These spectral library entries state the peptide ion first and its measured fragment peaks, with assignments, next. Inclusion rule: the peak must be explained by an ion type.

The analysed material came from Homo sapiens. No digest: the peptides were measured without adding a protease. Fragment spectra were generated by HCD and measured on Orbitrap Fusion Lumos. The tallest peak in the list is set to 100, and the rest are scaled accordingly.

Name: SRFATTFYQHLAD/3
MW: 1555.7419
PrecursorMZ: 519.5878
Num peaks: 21
110.071 25 imm(H)
120.081 100 imm(F)
134.045 12 y1
136.076 32 imm(Y)
323.668 9 b6-H2O(2+)
429.187 16 int YQH
455.225 14 y4
462.246 10 b4
542.272 11 int YQHL
545.282 15 b5-H2O
563.294 17 b5
583.282 8 y5
620.303 13 b10(2+)
636.346 9 a6
646.330 26 b6-H2O
664.341 36 b6
746.345 22 y6
783.413 8 a7
811.409 20 b7
893.415 7 y7
1102.531 9 b9
Est. probability: 0.99

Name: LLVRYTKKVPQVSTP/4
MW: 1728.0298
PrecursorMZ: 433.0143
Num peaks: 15
116.070 100 y1
136.076 8 imm(Y)
199.180 24 a2
227.175 9 b2
325.186 9 int VPQ
551.361 5 b9(2+)
628.383 4 b5-NH3
654.915 4 b11-H2O(2+)
663.917 17 b11(2+)
713.450 5 b12(2+)
746.459 4 b6
747.962 4 b13-H2O(2+)
756.968 3 b13(2+)
874.551 5 b7
1101.717 4 b9
Est. probability: 0.99